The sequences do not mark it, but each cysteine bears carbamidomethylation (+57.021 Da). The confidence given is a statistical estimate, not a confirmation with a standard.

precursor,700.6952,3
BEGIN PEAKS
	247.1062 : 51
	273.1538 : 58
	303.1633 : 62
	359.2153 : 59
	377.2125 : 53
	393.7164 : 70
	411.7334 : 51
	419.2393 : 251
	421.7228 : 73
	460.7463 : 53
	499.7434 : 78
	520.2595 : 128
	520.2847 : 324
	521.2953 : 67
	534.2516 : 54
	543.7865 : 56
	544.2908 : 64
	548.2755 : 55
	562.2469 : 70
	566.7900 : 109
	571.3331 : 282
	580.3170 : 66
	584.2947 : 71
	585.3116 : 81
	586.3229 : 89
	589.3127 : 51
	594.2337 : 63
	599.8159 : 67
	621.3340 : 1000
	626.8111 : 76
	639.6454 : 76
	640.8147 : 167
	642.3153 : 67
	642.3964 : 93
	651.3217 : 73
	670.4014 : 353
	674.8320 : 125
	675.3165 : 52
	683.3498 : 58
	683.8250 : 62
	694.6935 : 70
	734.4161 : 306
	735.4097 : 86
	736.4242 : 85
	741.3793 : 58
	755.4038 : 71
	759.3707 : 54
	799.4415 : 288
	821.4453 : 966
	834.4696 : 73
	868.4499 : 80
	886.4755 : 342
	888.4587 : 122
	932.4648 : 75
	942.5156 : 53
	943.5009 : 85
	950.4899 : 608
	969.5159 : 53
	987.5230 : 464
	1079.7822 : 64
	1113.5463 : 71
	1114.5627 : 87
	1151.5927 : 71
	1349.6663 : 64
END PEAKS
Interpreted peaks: 419.2393 is y_3, 520.2847 is y_4, 621.3340 is y_5, 734.4161 is y_6, 821.4453 is y_7, 950.4899 is y_8, 1113.5463 is y_9, 651.3217 is y_11++, 571.3331 is b_5, 670.4014 is b_6, 799.4415 is b_7, 886.4755 is b_8, 987.5230 is b_9, 683.8250 is b_12++, 548.2755 is y_9-H2O++, 642.3153 is y_11-H2O++, 969.5159 is b_9-H2O, 566.7900 is b_10-H2O++, 674.8320 is b_12-H2O++, 675.3165 is b_12-NH3++, 694.6935 is precursor-H2O+++, 586.3229 is internal-PLFVE
Candidates, best first: {"GRPLFVESTYESLTTPFR": 0.99}
Molecular formula: C96H146N24O29
Explained intensity: 66%
Organism: Mycobacterium phage
Measured neutral mass: 2099.064 Da
Cleavage: one end was not made by the enzyme

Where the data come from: The sample analysed here came from Mycobacterium phage Bxb1. Conditions of this sample: material: purified phage particles; extract: SDS lysate, S-trap tryptic digest. For digestion, trypsin was used. Run on timsTOF Pro 2.